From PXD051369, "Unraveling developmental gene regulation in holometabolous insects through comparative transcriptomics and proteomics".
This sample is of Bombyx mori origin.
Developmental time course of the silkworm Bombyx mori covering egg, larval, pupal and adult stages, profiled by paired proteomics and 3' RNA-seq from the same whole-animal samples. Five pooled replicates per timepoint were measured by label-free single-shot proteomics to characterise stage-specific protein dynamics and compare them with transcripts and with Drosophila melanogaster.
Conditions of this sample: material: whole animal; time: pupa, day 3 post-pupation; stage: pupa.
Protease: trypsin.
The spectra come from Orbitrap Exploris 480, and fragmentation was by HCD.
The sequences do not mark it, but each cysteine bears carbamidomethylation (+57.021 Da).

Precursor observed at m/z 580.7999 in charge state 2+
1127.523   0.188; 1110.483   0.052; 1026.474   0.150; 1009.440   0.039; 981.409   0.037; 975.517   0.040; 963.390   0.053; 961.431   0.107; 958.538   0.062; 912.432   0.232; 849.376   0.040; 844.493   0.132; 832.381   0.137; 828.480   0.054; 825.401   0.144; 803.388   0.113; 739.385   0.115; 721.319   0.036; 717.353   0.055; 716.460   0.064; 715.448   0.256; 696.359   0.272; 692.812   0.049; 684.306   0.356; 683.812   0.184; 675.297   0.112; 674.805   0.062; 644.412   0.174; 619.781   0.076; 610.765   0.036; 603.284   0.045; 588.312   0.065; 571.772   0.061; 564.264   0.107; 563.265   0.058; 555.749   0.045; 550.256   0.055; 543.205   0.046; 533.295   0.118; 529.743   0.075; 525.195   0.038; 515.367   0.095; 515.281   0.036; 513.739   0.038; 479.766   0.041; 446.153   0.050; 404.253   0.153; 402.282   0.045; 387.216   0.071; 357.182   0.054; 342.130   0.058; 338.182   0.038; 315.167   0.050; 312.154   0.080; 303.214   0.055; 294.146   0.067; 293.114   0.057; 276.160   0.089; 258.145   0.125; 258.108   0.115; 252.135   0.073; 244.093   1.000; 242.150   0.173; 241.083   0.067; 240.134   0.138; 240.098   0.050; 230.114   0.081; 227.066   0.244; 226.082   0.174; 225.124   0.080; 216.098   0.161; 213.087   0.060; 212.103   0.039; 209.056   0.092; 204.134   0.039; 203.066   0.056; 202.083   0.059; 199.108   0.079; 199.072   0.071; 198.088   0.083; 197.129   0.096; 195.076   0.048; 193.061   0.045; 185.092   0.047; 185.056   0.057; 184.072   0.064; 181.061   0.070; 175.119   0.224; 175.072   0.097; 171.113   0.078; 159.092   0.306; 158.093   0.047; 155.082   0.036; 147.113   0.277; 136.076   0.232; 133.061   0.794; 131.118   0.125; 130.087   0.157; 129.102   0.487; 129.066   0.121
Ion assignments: 147.113 y1+, 303.214 y2+, 402.282 y3+, 515.367 y4+, 644.412 y5+, 715.448 y6+, 844.493 y7+, 958.538 y8+, 479.766 y8++, 203.066 b2+, 446.153 b4+, 129.102 y1-H2O+, 130.087 y1-NH3+, 185.056 b2-H2O+, 175.072 a2+
First choice: DSNEAELVRK 90%
PTMs: none; Mass error: +1.7 ppm; Intensity explained: 17%; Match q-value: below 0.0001
Likely interfering peptide: DQIQETNSEYEKEK, 3+, precursor 580.93. Ions: 244.093 b2+, 404.253 y3+, 533.295 y4+, 696.359 y5+, 825.401 y6+, 912.432 y7+, 1026.474 y8+, 1127.523 y9+